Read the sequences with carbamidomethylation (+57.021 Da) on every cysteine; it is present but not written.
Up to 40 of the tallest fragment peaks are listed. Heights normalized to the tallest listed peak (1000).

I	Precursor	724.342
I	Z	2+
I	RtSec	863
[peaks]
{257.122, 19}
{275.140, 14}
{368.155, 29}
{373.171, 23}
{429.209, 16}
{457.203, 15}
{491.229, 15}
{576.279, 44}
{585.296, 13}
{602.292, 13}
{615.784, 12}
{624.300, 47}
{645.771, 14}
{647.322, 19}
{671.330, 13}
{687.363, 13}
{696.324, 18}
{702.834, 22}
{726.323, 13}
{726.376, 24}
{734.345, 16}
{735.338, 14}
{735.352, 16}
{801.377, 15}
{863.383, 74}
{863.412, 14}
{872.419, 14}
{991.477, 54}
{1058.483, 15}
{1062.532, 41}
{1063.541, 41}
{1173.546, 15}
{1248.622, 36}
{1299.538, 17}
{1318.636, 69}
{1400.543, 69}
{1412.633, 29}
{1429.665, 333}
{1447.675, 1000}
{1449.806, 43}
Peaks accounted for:
  257.12 int AGQ
  368.16 b4-H2O
  373.17 y3-NH3
  429.21 a5
  457.20 b5
  576.28 y4
  585.30 b6
  615.78 y11-NH3^2+
  624.30 y11^2+
  647.32 y5
  696.32 b7-H2O
  734.35 y6
  801.38 b8
  863.38 y7
  872.42 b9
  991.48 y8
  1058.48 b10
  1062.53 y9
  1063.54 y9 isotope
  1173.55 y10-NH3
  1318.64 y12
  1447.68 p
Best hit: EAGQAKESAWNEK
Certainty: high, 99%
Lower-ranked matches: none in contention
Modified residues: none; Formula: C61H94N18O23; Monoisotopic mass: 1446.6739 Da; Intensity explained: 69%; Observed mass: 1446.669 Da; Residues whose order the peaks leave open: G3-Q4, N11-K13

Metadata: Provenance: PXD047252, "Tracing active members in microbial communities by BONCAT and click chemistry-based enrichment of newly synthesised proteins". The study covers Saccharomyces cerevisiae and Escherichia coli str. K-12 substr. W3110. Sample conditions: extract: newly synthesised protein eluate (amino acid-blocked streptavidin beads). Peptides were generated by digestion with trypsin. Measurements were performed with Bruker Daltonics timsTOF series as the instrument.